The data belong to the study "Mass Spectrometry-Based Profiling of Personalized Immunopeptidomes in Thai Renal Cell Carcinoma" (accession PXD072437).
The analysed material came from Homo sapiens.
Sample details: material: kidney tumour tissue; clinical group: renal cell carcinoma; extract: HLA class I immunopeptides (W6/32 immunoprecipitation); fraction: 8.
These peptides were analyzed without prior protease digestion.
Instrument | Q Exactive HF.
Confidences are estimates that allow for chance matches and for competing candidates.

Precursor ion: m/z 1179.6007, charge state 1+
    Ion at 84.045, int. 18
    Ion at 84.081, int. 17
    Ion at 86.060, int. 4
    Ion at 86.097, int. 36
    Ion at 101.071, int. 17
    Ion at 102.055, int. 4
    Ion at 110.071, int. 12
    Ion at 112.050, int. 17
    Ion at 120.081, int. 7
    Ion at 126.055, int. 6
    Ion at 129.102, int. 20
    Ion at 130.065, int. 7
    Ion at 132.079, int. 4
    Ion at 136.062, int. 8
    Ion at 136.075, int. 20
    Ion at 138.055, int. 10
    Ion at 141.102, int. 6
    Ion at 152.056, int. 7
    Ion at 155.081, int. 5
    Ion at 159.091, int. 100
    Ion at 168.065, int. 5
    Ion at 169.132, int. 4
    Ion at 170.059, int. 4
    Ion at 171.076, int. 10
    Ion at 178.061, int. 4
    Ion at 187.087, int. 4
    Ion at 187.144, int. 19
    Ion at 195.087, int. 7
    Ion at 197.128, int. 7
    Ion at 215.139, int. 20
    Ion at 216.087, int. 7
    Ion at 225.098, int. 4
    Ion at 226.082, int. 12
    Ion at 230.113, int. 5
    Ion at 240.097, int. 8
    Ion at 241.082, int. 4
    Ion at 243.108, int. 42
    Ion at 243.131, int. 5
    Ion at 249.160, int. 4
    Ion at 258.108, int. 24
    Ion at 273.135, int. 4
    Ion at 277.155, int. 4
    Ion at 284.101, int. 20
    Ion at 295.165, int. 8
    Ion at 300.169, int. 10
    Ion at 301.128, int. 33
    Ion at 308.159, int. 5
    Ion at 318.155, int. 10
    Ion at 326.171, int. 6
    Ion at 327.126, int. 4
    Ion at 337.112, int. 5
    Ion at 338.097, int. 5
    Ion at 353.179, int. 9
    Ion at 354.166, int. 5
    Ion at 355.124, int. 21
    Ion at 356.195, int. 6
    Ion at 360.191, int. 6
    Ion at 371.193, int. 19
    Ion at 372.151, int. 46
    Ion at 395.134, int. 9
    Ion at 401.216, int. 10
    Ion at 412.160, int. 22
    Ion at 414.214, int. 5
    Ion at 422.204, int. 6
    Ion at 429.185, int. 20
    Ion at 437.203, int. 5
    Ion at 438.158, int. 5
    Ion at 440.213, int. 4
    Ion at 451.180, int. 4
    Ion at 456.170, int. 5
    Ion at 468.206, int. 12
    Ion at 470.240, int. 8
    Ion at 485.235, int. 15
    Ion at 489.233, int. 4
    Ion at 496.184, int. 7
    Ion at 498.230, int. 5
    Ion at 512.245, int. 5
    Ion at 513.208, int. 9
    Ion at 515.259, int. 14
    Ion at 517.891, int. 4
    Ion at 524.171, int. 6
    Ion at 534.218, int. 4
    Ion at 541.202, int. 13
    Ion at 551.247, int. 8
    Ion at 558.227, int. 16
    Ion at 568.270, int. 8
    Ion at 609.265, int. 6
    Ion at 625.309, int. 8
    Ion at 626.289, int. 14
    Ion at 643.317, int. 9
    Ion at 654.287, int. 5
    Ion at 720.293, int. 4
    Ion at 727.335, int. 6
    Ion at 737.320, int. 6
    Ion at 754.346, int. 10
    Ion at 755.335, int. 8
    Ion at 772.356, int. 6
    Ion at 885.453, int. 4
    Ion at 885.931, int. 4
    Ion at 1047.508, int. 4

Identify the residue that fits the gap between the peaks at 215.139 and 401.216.
The gap comes to 186.077. The residue that fits is tryptophan (W), residue mass 186.079.

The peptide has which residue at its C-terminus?
Leucine or isoleucine (L/I)

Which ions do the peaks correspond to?
y2+ +YI 295.165; b2+ +TL 215.139; b3+ +W 401.216; b4+ +N 515.259; b5+ +Q 643.317; b6+ +E 772.356; b7+ +L 885.453; y2-H2O+ 277.155; b4-NH3+ 498.230; b5-H2O+ 625.309; b5-NH3+ 626.289; b6-H2O+ 754.346; b6-NH3+ 755.335; a2+ 187.144; int(QEL-H2O) 353.179; int(QEL) 371.193; int(NQE) 372.151; int(LWN) 414.214; int(WNQ) 429.185; int(NQEL) 485.235; int(WNQE) 558.227; imm. E-H2O 84.045; imm. L/I 86.097; imm. Q 101.071; imm. E 102.055; imm. Y 136.075; imm. W 159.091

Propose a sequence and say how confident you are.
TLWNQELYI
Confidence in the match: very high

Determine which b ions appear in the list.
b2, b3, b4, b5, b6 and b7.